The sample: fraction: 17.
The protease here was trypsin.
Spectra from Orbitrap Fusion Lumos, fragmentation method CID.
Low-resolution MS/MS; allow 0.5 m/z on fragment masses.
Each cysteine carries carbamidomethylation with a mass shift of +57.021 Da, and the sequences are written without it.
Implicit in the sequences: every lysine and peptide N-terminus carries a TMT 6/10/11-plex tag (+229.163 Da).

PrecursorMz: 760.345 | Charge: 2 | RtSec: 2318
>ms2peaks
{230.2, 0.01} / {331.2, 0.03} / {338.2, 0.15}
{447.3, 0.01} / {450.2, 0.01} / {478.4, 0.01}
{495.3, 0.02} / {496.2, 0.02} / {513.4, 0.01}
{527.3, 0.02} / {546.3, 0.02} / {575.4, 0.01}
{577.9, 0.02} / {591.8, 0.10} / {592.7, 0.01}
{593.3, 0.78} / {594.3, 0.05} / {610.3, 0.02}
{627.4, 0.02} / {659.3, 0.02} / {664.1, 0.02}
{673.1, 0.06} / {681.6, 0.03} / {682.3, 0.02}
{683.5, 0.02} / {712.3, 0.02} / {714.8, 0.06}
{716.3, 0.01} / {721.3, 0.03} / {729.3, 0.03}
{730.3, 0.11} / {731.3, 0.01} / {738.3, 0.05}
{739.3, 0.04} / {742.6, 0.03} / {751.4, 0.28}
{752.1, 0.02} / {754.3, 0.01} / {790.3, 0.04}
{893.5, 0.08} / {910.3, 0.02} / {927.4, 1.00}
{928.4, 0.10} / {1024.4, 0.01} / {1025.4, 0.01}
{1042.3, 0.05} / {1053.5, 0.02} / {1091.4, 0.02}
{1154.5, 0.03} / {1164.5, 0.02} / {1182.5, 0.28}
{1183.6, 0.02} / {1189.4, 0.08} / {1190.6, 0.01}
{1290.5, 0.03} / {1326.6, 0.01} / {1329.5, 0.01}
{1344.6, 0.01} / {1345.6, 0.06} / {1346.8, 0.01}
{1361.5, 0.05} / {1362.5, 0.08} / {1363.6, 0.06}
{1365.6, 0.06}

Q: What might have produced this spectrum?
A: TFDHYCEYR (0.99)

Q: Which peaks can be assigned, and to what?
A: b1 = 331.2, y2 = 338.2, b6 2+ = 527.3, b7 2+ = 591.8, b3 = 593.3, b3 isotope = 594.3, b4 = 730.3, b4 isotope = 731.3, precursor-H2O 2+ = 751.4, y5 = 790.3, b5 = 893.5, y6 = 927.4, y6 isotope = 928.4, y7 = 1042.3, b6 = 1053.5, a7 = 1154.5, b7 = 1182.5, b7 isotope = 1183.6, y8 = 1189.4, y8 isotope = 1190.6, b8 = 1345.6, b8 isotope = 1346.8